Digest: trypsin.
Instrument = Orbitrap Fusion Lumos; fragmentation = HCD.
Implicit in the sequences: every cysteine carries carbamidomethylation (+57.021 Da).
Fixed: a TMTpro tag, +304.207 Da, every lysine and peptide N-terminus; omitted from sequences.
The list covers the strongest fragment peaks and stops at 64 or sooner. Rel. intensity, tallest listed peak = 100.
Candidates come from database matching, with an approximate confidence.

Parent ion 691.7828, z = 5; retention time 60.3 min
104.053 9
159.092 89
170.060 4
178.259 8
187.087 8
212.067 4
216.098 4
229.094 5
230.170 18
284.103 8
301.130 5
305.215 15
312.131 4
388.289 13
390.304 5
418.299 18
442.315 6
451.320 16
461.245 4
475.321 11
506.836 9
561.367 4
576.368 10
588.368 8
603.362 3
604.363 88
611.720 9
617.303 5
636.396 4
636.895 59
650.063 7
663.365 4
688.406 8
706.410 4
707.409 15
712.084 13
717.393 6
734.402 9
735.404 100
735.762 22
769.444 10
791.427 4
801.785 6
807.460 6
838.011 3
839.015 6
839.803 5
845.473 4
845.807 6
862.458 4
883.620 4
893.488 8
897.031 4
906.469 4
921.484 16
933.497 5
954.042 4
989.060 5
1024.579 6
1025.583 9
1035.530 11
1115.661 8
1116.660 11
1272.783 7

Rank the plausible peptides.
#1 LGEMWNNTAADDKQPYEKK | 99%

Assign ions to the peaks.
735.404 b4, 159.092 W immonium, 604.363 b3, 636.895 y5^2, 735.762 y11^3, 418.299 b1, 451.320 y1, 921.484 b5, 305.215 tag ion, 707.409 a4, 712.084 y10^3, 475.321 b2, 1035.530 b6, 769.444 y12^3, 576.368 a3, 104.053 M immonium, 506.836 y3^2, 734.402 internal-ADDK, 611.720 y7^3, 688.406 y9^3, 588.368 y4^2, 893.488 a5, 1272.783 y5, 650.063 y8^3, 845.807 y14^3 13C, 807.460 y13^3, 442.315 y2^2, 717.393 b4-H2O, 301.130 internal-WN, 390.304 a1, 229.094 internal-NN, 791.427 internal-DDKQ, 216.098 internal-NT, 663.365 internal-DDK, 845.473 y14^3, 883.620 y2, 561.367 internal-KQ

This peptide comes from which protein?
High mobility group protein B1 (Hmgb1, P63158), residues 129 to 147.

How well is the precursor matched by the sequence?
A theoretical m/z of 691.7814 puts the error at +2.0 ppm.

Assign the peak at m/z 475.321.
The peak at m/z 475.321 is b2: the first 2 residues (LG), charge 1+.

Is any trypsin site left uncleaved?
2: after K13 and K18.